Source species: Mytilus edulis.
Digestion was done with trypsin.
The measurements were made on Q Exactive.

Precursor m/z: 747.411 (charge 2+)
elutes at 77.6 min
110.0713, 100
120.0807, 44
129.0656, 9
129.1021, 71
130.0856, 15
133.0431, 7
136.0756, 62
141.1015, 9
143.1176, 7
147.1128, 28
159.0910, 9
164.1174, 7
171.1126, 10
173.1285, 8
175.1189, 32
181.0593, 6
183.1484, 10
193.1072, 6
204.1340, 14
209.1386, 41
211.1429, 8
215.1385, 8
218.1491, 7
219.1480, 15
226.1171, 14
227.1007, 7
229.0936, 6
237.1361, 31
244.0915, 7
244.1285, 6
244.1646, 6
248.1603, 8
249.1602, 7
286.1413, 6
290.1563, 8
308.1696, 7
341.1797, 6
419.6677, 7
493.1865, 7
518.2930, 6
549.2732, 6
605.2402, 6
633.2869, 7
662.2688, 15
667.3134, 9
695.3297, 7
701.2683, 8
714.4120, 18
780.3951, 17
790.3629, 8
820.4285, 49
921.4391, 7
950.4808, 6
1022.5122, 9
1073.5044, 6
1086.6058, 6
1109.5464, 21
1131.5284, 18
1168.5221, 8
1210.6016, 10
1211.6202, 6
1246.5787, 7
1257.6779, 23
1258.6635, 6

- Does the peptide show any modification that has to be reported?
  No.

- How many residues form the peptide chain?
  Peptide length = 14 residues.

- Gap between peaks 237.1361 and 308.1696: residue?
  Spacing 71.0335 -> alanine (A), residue mass 71.0371.

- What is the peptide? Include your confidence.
  * HVAMVELPVSNIGK [near certain]

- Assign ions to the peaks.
    110.07 H immonium
  129.10 y1-H2O
  209.14 a2
  237.14 b2
  147.11 y1
  1257.68 y12
  714.41 y7
  780.40 b7
  130.09 y1-NH3
  204.13 y2
  667.31 b6
  290.16 b3-H2O
  308.17 b3
  518.29 y5

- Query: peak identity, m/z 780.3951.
  m/z 780.3951, ion b7, the first 7 residues (HVAMVEL), charge 1+.

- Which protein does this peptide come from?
  Uncharacterized protein (MEDL_56163, A0A8S3UCR0), residues 360 to 373.

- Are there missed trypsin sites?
  No.

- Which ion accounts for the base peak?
  mz=110.0713; ion=H immonium; description=the immonium ion of histidine